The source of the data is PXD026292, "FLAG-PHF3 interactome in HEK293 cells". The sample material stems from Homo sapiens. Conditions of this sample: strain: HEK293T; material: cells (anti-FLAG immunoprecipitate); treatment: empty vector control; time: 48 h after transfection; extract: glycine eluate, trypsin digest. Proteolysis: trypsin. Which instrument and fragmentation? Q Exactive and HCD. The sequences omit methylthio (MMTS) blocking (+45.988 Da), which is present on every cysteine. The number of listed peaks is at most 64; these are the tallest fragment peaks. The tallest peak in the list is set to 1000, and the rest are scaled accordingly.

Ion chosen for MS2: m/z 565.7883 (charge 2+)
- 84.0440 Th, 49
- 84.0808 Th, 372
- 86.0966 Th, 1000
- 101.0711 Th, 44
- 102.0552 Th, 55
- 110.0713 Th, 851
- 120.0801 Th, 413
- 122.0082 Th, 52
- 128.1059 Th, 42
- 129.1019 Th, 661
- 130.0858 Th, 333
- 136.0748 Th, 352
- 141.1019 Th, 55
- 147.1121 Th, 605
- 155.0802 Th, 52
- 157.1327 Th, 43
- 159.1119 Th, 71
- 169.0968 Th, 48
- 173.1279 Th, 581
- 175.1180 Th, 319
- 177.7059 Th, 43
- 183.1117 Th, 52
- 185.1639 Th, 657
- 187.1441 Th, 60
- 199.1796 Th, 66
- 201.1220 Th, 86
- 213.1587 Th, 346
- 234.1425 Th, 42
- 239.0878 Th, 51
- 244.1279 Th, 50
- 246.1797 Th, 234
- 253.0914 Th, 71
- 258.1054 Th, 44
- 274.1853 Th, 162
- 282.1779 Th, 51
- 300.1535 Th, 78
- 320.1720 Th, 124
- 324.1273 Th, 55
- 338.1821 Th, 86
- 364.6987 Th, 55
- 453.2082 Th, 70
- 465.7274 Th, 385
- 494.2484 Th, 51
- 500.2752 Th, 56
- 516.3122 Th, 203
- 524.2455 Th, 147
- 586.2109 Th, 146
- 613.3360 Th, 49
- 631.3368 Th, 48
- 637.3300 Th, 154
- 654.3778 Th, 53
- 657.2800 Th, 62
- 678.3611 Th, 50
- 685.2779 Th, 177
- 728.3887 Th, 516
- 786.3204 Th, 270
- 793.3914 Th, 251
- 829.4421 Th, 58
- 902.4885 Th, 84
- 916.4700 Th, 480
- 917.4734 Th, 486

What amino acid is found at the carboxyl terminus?
Lysine (K)

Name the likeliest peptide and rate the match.
SLHDALCVVK
ID confidence: 0.99
Close rivals: none

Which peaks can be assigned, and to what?
86.0966 immonium L/I
110.0713 immonium H
129.1019 y1-H2O
147.1121 y1
173.1279 a2
465.7274 y8^2
84.0808 immonium K-NH3
130.0858 y1-NH3
786.3204 b7
793.3914 y7
246.1797 y2
637.3300 b6
524.2455 b5
320.1720 b3-H2O
201.1220 b2
338.1821 b3
300.1535 DAL internal
253.0914 HD internal
453.2082 b4
324.1273 HDA internal
183.1117 b2-H2O
494.2484 y4
678.3611 y6

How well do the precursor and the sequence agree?
-0.3 ppm, based on a calculated m/z of 565.7885.

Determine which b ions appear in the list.
b2, b3, b4, b5, b6 and b7.

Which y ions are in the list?
y1, y2, y4, y6, y7 and y8.